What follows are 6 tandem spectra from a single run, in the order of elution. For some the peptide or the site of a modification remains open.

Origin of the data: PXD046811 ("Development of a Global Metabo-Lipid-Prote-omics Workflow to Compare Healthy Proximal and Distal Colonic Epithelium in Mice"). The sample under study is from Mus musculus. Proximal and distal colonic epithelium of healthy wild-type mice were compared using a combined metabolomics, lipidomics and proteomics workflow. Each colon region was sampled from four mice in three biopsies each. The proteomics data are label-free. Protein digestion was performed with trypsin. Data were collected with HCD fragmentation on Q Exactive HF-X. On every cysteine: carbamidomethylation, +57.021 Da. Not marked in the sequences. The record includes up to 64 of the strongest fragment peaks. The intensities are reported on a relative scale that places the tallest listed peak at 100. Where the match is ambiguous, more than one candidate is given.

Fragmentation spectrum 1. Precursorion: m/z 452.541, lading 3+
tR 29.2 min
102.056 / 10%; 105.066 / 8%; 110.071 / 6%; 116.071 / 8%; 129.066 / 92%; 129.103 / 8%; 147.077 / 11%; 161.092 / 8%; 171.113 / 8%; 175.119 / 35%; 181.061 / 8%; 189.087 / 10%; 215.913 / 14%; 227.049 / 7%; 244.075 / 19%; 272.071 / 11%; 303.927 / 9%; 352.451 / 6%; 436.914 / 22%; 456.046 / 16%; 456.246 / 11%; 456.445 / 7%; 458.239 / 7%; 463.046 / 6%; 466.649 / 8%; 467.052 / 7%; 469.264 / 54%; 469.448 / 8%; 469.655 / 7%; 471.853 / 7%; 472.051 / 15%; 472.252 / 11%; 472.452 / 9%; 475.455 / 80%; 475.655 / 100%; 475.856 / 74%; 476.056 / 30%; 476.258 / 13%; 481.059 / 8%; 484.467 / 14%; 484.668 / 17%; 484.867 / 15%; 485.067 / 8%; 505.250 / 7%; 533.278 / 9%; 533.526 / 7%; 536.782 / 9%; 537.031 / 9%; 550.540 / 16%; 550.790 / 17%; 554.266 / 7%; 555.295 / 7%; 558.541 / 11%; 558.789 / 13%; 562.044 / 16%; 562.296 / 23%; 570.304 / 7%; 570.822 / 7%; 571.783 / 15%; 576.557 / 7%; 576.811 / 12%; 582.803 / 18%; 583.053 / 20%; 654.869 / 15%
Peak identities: [(175.12, "y1 +R"), (505.25, "y4 +SGW"), (110.07, "immonium H")]
Match: SPASHADGQSGWR
Reliability: 60%
Other possibilities: something else, probability 40%

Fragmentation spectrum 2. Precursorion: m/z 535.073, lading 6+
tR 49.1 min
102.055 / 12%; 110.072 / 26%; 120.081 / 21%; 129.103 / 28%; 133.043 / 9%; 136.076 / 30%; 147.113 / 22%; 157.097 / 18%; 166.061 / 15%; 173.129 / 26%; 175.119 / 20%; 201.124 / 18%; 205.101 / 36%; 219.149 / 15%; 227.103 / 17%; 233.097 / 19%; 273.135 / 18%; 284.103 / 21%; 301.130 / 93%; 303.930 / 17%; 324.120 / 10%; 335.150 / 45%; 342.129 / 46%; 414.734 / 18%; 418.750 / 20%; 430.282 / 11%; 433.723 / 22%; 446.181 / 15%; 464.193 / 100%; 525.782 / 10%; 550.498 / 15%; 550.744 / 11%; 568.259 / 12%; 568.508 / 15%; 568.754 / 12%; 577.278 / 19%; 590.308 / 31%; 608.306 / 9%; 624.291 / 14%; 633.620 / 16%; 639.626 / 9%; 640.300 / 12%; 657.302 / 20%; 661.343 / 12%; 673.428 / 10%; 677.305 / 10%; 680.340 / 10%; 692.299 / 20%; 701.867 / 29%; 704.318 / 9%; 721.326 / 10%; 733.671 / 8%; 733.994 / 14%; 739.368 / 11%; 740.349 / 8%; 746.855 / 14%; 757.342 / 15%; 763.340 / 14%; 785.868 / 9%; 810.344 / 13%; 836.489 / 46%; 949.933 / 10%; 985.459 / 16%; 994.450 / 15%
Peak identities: [(175.12, "y1 +R"), (335.15, "y2 +C"), (464.19, "y3 +E"), (577.28, "y4 +I"), (692.30, "y5 +D"), (301.13, "b2 +YH"), (624.29, "b16+++"), (985.46, "b17++ +V"), (657.30, "b17+++"), (763.34, "b20+++ +CSA"), (446.18, "y3-H2O"), (273.14, "a2"), (324.12, "int. PED-H2O"), (342.13, "int. PED"), (102.06, "immonium E"), (110.07, "immonium H"), (120.08, "immonium F"), (133.04, "immonium C(cam)"), (136.08, "immonium Y")]
Match: YHPTKENGGDRETFTHVCSAPEDIECR
Reliability: 90%
Other possibilities: none close
Modified residues: only the fixed ones
Intensity explained: 43%
From protein: Mucin-2 (Muc2, Q80Z19)

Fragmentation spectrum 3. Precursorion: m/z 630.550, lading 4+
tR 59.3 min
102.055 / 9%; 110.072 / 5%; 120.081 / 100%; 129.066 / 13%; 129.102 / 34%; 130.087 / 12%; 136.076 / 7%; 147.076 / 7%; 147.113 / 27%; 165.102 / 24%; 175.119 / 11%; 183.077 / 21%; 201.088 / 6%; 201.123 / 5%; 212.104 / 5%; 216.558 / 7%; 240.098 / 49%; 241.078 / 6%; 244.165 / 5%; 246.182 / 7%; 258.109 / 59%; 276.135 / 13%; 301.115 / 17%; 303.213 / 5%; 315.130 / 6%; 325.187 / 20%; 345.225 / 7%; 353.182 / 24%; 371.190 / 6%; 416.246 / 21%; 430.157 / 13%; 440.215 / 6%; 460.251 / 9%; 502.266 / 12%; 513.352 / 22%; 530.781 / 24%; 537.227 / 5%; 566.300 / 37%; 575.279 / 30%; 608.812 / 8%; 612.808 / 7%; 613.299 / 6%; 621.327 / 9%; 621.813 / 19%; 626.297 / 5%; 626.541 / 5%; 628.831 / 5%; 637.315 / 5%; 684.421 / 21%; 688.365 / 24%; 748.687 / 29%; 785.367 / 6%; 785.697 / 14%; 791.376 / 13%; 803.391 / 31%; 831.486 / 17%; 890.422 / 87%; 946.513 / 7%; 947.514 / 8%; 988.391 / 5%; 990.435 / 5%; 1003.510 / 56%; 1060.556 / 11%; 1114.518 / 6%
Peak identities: [(147.11, "y1 +K"), (246.18, "y2 +V"), (628.83, "y10++"), (748.69, "y18+++"), (791.38, "y19+++ +Q"), (276.14, "b2 +FQ"), (129.10, "y1-H2O"), (130.09, "y1-NH3"), (626.30, "precursor-NH3++++"), (102.06, "immonium E"), (120.08, "immonium F"), (136.08, "immonium Y")]
Match: FQNDRTEDEQFNDEKTYLVK
Reliability: 90%
Other possibilities: none close
Modified residues: none
Intensity explained: 24%
From protein: Calcium-binding protein 39 (Cab39, Q06138)
Likely also present: EQISDIDDAVR (2+), giving y1 175.12, b2 258.11, y3 345.23, b3 371.19, y4 460.25, y5 575.28, y6 688.37, y7 803.39, y8 890.42, y9 1003.51

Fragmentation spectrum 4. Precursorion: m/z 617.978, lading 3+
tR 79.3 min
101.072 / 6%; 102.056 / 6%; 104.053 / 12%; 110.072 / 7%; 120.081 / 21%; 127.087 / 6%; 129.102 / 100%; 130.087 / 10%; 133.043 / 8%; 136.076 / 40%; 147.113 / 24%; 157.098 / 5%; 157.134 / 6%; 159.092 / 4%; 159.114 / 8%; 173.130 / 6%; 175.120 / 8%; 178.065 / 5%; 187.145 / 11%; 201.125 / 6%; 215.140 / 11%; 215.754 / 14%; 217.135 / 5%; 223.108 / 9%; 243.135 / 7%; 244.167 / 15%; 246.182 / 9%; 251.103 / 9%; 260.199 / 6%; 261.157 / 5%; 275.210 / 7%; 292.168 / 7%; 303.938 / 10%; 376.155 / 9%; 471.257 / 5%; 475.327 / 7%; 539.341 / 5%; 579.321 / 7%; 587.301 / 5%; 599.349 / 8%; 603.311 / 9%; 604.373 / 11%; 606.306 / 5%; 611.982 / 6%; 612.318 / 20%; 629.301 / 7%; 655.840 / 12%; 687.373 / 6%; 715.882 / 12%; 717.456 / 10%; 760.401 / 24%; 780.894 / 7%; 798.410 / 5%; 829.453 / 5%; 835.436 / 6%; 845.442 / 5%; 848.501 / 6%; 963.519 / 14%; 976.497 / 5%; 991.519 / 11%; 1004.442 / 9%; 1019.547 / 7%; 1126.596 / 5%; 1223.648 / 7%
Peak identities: [(147.11, "y1 +K"), (275.21, "y2 +K"), (475.33, "y4 +SI"), (604.37, "y5 +E"), (717.46, "y6 +L"), (848.50, "y7 +M"), (963.52, "y8 +D"), (1126.60, "y9 +Y"), (1223.65, "y10 +P"), (612.32, "y10++"), (655.84, "y11++ +S"), (780.89, "y13++ +SY"), (292.17, "b2 +YK"), (629.30, "b5 +SYS"), (1004.44, "b8 +PYD"), (129.10, "y1-H2O"), (130.09, "y1-NH3"), (603.31, "y10-H2O++"), (611.98, "precursor-H2O+++"), (376.16, "int. PYD"), (102.06, "immonium E"), (104.05, "immonium M"), (136.08, "immonium Y")]
Match: YKSYSPYDMLESIKK
Reliability: 99%
Other possibilities: none close
Modified residues: none
Intensity explained: 51%
From protein: Annexin A2 (Anxa2, P07356)

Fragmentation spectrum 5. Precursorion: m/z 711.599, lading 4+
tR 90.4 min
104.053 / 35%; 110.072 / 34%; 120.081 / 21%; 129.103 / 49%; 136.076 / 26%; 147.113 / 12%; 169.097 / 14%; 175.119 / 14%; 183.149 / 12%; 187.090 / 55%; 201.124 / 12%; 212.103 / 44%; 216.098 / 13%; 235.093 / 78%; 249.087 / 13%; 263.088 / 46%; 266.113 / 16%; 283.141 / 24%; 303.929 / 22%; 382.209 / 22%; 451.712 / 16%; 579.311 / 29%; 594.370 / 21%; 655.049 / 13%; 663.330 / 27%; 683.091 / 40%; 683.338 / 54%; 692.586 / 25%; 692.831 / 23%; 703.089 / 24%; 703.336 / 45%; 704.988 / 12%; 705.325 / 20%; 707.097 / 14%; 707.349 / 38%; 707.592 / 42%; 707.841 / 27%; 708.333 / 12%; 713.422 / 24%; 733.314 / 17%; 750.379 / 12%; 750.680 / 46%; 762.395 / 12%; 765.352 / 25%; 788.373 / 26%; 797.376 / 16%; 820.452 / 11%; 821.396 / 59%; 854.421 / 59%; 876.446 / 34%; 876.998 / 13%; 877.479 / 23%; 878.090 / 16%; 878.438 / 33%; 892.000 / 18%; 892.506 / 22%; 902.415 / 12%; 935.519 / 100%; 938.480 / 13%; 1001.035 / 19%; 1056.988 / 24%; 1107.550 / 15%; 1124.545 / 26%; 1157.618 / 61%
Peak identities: [(175.12, "y1 +R"), (708.33, "y6"), (765.35, "y7 +G"), (902.42, "y8 +H"), (451.71, "y8++"), (733.31, "y13++"), (797.38, "y14++ +K"), (1056.99, "y19++"), (704.99, "y19+++"), (750.68, "y20+++ +H"), (788.37, "y21+++ +L"), (821.40, "y22+++ +V"), (854.42, "y23+++ +V"), (878.09, "y24+++ +A"), (683.09, "y25++++ +P"), (212.10, "b2 +NP"), (283.14, "b3 +A"), (382.21, "b4 +V"), (266.11, "b3-NH3"), (1124.55, "b21-NH3++"), (707.10, "precursor-H2O++++"), (707.35, "precursor-NH3++++"), (110.07, "immonium H"), (120.08, "immonium F"), (136.08, "immonium Y"), (683.34, "y25++++ iso1"), (705.33, "y19+++ iso1")]
Match: NPAVVLHGYEAVKEAFTDHGEEFAGR
Reliability: 90%
Other possibilities: none close
Modified residues: none
Intensity explained: 41%
From protein: unspecific monooxygenase (Cyp2c65, Q148B1)

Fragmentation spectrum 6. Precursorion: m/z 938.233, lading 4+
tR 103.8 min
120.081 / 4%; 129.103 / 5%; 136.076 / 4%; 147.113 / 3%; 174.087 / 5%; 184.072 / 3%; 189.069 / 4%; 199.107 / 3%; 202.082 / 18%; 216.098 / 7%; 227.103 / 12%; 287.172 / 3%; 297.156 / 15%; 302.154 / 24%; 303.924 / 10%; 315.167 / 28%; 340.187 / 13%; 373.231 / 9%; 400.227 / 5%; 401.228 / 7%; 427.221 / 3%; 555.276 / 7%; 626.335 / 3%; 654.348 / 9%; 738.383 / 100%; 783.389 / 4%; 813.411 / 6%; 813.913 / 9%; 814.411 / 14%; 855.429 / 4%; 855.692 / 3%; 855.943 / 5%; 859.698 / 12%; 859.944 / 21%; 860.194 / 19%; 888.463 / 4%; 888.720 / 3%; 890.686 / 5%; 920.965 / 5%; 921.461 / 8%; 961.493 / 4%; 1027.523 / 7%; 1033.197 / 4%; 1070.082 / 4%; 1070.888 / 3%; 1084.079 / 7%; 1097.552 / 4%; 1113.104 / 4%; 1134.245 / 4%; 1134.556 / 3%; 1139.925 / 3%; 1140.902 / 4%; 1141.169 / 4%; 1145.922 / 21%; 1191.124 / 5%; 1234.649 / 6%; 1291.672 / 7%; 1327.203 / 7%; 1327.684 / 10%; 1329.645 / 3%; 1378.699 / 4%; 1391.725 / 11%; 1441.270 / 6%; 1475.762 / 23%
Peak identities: [(147.11, "y1 +K"), (920.97, "y15++"), (1027.52, "y17++ +NV"), (1084.08, "y18++ +L"), (1191.12, "y20++ +TL"), (1234.65, "y21++ +S"), (1291.67, "y22++ +N"), (1327.20, "y23++ +A"), (1391.73, "y24++ +E"), (1441.27, "y25++ +V"), (1145.92, "y30+++"), (859.70, "y30++++"), (202.08, "b2 +NS"), (315.17, "b3 +L"), (654.35, "b6 +PEL"), (1097.55, "b10"), (129.10, "y1-H2O"), (961.49, "y16-H2O++"), (184.07, "b2-H2O"), (297.16, "b3-H2O"), (174.09, "a2"), (287.17, "a3"), (340.19, "int. LPE"), (427.22, "int. SLPE"), (555.28, "int. PELSQ"), (120.08, "immonium F"), (859.94, "y30++++ iso1"), (860.19, "y30++++ iso2"), (921.46, "y15++ iso1")]
Match: NSLPELSQVEANSTLLNVHIVFEGEKEFHQNVK
Reliability: 90%
Other possibilities: none close
Modified residues: none
Intensity explained: 46%
From protein: Cysteine and histidine-rich domain-containing protein 1 (Chordc1, Q9D1P4)